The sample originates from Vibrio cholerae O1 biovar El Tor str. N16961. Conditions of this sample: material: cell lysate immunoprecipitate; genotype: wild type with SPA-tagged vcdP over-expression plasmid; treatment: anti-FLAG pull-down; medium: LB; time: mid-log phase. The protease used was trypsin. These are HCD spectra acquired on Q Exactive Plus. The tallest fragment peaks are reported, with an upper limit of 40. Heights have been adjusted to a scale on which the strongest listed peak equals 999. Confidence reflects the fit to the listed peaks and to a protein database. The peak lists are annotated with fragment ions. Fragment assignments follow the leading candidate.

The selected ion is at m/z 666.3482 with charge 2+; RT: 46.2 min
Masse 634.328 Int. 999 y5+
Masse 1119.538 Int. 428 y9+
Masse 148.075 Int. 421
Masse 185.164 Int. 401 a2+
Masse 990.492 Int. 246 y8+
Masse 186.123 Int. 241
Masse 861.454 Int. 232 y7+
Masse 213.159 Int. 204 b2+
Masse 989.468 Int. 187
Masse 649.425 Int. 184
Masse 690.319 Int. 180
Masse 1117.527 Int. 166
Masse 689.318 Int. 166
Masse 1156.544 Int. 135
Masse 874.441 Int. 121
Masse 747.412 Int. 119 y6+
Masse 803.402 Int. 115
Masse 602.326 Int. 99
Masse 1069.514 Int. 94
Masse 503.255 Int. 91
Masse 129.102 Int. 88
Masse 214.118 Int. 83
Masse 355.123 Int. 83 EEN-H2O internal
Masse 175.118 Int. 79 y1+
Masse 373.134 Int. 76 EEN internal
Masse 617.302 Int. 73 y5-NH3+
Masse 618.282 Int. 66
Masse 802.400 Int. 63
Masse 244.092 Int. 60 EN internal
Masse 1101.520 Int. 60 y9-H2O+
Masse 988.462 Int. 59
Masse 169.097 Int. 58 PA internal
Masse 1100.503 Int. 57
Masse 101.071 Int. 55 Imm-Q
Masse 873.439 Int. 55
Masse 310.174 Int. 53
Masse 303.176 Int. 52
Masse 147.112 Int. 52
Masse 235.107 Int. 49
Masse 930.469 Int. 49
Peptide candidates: {"VIEENIPAQYR": "high"}
Share of listed intensity explained: 52%
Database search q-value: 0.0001
Source protein: Iron(III) ABC transporter, periplasmic iron-compound-binding protein (VC_0608, Q9KUB5)
Protein positions: 115-125
Organism: Vibrio cholerae